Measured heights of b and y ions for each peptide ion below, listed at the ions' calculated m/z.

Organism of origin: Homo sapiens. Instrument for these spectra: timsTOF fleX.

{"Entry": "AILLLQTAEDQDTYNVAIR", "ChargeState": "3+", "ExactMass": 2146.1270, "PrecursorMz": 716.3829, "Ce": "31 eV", "peakList": [[298.213, 392, "b3"], [359.240, 776, "y3"], [411.297, 484, "b4"], [476.248, 745, "y8 2+"], [572.352, 738, "y5"], [652.439, 69, "b6"], [662.312, 592, "y11 2+"], [697.831, 369, "y12 2+"], [735.415, 999, "y6"], [753.487, 530, "b7"], [812.384, 215, "y14 2+"], [824.524, 69, "b8"], [836.462, 369, "y7"], [951.489, 507, "y8"], [953.567, 154, "b9"], [1068.594, 223, "b10"], [1079.548, 69, "y9"], [1323.618, 284, "y11"], [1495.702, 377, "y13"]]}

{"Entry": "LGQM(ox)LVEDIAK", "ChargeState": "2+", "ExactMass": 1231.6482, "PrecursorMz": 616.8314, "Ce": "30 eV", "peakList": [[331.234, 999, "y3"], [446.261, 491, "y4"], [674.372, 602, "y6"], [787.402, 793, "b7"], [787.456, 619, "y7"], [902.429, 872, "b8"], [1062.550, 745, "y9"]]}

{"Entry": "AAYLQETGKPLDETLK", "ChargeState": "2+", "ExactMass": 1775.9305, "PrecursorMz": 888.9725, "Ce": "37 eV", "peakList": [[306.145, 132, "b3"], [490.287, 975, "y4"], [547.287, 999, "b5"], [676.330, 734, "b6"], [815.451, 373, "y7"], [1000.567, 445, "y9"], [1101.615, 626, "y10"], [1230.658, 602, "y11"]]}

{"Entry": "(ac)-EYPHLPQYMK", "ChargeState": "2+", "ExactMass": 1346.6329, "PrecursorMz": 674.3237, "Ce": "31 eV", "peakList": [[569.235, 535, "b4"], [569.275, 999, "y4"], [666.328, 714, "y5"], [682.320, 518, "b5"], [779.372, 767, "b6"], [779.412, 196, "y6"], [916.471, 981, "y7"]]}